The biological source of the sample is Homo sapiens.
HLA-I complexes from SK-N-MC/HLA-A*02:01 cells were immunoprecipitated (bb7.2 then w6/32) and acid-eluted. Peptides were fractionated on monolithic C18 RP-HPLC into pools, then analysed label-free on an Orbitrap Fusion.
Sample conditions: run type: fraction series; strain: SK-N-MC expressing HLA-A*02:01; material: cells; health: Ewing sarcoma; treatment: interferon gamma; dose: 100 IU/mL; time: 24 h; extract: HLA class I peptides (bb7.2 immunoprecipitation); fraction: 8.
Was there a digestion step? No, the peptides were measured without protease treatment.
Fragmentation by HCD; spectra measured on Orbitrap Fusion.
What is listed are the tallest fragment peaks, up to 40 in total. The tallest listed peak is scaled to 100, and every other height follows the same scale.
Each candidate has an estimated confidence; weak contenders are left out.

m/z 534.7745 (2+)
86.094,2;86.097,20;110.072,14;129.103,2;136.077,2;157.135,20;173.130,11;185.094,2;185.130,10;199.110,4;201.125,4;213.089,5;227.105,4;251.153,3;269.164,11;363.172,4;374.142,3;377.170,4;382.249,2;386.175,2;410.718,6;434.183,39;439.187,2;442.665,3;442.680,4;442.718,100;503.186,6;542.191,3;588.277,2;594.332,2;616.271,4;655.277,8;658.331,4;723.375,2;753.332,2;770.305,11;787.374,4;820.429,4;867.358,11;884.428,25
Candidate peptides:
  ALPEM(+15.99)EIHL | 0.99
PTMs: oxidation on M5
Theoretical neutral mass: 1067.5321 Da
Share of listed intensity explained: 67%
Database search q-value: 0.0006
Taxon: Homo sapiens
Neutral mass: 1067.534 Da
Fragment ions: imm L/I (86.10) | imm H (110.07) | a_2 (157.14) | b_2 (185.13) | int(PE-CO) (199.11) | int(PE) (227.11) | y_2-H2O (251.15) | y_2 (269.16) | int(PEM(+15.99)) (374.14) | y_3 (382.25) | y_7-CH4SO++ (410.72) | y_7++ (442.72) | int(PEM(+15.99)E) (503.19) | y_5-CH4SO (594.33) | int(PEM(+15.99)EI) (616.27) | y_5 (658.33) | y_6-CH4SO (723.38) | int(PEM(+15.99)EIH) (753.33) | y_6 (787.37) | y_7-CH4SO (820.43) | y_7 (884.43)